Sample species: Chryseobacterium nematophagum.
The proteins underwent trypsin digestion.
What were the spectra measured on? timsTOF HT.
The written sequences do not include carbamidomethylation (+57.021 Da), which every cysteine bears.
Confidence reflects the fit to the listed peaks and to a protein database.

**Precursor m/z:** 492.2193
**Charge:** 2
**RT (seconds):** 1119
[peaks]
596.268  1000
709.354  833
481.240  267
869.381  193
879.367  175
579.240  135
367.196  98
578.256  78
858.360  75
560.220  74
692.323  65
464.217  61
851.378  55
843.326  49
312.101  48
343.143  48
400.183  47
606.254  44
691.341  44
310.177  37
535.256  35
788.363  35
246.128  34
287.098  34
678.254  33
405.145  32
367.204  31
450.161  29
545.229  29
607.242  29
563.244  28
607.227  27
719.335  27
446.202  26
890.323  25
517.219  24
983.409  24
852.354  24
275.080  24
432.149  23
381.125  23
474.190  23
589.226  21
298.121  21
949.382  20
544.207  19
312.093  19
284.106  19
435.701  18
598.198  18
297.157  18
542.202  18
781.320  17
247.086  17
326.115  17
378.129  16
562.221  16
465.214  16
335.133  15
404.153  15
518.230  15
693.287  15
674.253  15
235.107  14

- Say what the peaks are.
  [(310.177, "y2"), (367.196, "y3"), (481.240, "y4"), (596.268, "y5"), (709.354, "y6"), (869.381, "y7"), (275.080, "b2"), (674.253, "b6"), (464.217, "y4-NH3"), (578.256, "y5-H2O"), (579.240, "y5-NH3"), (691.341, "y6-H2O"), (692.323, "y6-NH3"), (851.378, "y7-H2O"), (852.354, "y7-NH3"), (247.086, "a2"), (287.098, "internal DNG"), (335.133, "internal NGY"), (400.183, "internal IDNG"), (450.161, "internal DNGY")]

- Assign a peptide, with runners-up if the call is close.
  {"NCIDNGYK": "99%"}

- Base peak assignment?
  It is y5 at m/z 596.268: the last 5 residues (DNGYK), charge 1+.